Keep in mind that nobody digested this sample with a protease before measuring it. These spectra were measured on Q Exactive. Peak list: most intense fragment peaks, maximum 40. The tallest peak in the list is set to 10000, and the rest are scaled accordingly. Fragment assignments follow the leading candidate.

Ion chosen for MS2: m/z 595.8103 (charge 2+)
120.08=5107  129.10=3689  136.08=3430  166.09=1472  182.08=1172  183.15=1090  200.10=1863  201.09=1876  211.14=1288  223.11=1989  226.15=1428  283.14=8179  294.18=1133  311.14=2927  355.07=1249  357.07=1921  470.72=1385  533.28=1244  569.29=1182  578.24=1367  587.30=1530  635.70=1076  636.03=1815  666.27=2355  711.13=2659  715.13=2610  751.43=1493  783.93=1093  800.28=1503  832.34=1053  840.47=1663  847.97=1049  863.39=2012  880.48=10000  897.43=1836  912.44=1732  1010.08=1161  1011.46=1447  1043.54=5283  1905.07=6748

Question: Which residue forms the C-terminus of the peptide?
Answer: Phenylalanine, symbol F.

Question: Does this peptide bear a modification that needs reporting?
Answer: No, none to report.

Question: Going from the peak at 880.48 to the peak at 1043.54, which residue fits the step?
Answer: The peaks are 163.06 apart, matching tyrosine (Y) with residue mass 163.06.

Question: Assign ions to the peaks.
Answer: 166.09 = y1, 294.18 = y2, 751.43 = y6, 880.48 = y7, 1043.54 = y8, 311.14 = b2, 897.43 = b7, 283.14 = a2, 587.30 = prec-NH3^2, 136.08 = imm Y

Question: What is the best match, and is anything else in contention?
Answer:
* FYEETKVKF (prob. 99%)

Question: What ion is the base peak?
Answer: The signal at m/z 880.48 is annotated y7: the last 7 residues (EETKVKF), charge 1+.

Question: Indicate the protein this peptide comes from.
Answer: Probable bifunctional dTTP/UTP pyrophosphatase/methyltransferase protein (ASMTL, O95671), residues 144 to 152.